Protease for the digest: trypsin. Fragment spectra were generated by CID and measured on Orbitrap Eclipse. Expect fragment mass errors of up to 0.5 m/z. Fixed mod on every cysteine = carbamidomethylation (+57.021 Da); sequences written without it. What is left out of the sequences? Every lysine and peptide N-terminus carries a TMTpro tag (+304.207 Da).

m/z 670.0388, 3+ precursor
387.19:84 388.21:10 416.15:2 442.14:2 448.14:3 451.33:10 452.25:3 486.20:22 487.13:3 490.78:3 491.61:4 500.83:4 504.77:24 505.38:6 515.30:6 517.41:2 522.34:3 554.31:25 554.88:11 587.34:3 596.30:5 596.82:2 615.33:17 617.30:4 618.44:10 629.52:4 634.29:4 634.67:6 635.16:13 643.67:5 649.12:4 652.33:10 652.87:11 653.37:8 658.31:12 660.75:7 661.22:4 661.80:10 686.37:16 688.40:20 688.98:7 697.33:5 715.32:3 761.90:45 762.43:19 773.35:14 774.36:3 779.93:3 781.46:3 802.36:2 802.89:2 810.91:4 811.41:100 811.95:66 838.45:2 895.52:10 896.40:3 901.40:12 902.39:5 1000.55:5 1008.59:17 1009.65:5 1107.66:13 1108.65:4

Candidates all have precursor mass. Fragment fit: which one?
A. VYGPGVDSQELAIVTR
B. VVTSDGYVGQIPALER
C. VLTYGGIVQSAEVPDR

Answer: C

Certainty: firm
Peak identities: 387.19 y3 | 388.21 y3 isotope | 451.33 y8++ | 486.20 y4 | 487.13 y4 isotope | 500.83 y9++ | 504.77 b7++ | 517.41 b2 | 554.31 b8++ | 615.33 y5 | 618.44 b3 | 652.87 b10-H2O++ | 661.80 b10++ | 686.37 y6 | 688.40 b11-H2O++ | 761.90 b12++ | 773.35 y7 | 774.36 y7 isotope | 781.46 b4 | 811.41 b13++ | 838.45 b5 | 895.52 b6 | 896.40 b6 isotope | 901.40 y8 | 902.39 y8 isotope | 1000.55 y9 | 1008.59 b7 | 1009.65 b7 isotope | 1107.66 b8 | 1108.65 b8 isotope